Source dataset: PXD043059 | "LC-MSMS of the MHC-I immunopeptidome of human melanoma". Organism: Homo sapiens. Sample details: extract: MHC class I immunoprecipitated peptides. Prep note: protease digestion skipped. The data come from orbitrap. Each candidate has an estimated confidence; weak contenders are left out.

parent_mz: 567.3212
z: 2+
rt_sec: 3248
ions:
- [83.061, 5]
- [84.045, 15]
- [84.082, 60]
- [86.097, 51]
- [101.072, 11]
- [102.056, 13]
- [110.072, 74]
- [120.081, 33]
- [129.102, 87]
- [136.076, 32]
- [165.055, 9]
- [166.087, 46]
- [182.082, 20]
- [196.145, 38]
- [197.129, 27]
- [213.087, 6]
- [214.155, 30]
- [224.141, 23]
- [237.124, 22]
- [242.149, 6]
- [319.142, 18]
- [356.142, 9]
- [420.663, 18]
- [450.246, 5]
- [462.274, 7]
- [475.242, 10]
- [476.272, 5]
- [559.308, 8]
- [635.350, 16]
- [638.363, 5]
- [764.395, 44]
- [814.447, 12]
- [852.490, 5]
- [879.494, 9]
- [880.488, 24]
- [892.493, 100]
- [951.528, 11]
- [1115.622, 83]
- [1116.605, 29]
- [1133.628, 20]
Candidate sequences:
- QLKERLEAF - secure, 99%
Mods: none
Calculated mass: 1132.6241 Da
Cleavages seen: 5 of 8
Protein match: F-box/LRR-repeat protein 5 (FBXL5, Q9UKA1)
Location: 111-119
Order not shown by the fragments: Q1-L2, R5-E7
Peak labels: 892.493 y7; 84.082 immonium K-NH3; 86.097 immonium L/I; 166.087 y1; 764.395 y6; 120.081 immonium F; 214.155 a2; 880.488 b7-NH3; 224.141 b2-H2O; 237.124 y2; 1133.628 parent; 635.350 y5; 84.045 immonium E-H2O; 102.056 immonium E; 951.528 b8-NH3; 101.072 a1; 879.494 b7-H2O; 242.149 b2; 476.272 b8-NH3^2+; 638.363 b5-NH3